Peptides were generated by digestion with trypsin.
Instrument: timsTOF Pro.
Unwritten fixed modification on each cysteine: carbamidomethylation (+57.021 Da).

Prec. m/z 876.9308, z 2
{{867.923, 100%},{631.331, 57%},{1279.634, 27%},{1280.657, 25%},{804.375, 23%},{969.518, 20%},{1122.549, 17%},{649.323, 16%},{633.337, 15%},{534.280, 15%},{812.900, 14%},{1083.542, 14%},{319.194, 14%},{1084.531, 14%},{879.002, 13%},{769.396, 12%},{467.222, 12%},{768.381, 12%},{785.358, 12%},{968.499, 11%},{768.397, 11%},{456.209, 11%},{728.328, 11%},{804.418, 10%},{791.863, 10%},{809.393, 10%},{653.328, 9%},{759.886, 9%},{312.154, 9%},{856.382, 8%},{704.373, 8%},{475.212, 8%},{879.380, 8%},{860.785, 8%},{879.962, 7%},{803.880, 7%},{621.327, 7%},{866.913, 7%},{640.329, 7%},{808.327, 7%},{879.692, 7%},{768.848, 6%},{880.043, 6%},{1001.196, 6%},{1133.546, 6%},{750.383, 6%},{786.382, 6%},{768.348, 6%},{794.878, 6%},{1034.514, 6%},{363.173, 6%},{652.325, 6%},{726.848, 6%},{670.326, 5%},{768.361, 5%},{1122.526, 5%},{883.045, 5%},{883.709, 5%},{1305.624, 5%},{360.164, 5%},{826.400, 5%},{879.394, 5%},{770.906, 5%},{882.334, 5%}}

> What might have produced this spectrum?
ESEKPVDSLHPGSATAK
Probability: 0.99
Could also be: none in contention

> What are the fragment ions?
319.19 is y3; 534.28 is y6; 631.33 is y7; 768.40 is y8; 968.50 is y10; 1083.54 is y11; 1279.63 is y13; 640.33 is y13^2+; 704.37 is y14^2+; 670.33 is b6; 785.36 is b7; 1122.55 is b10; 768.36 is b15^2+; 803.88 is b16^2+; 750.38 is y8-H2O; 759.89 is y15-H2O^2+; 456.21 is b4-H2O; 652.33 is b6-H2O; 794.88 is b16-H2O^2+; 867.92 is p-H2O^2+; 312.15 is PVD internal; 649.32 is PVDSLH internal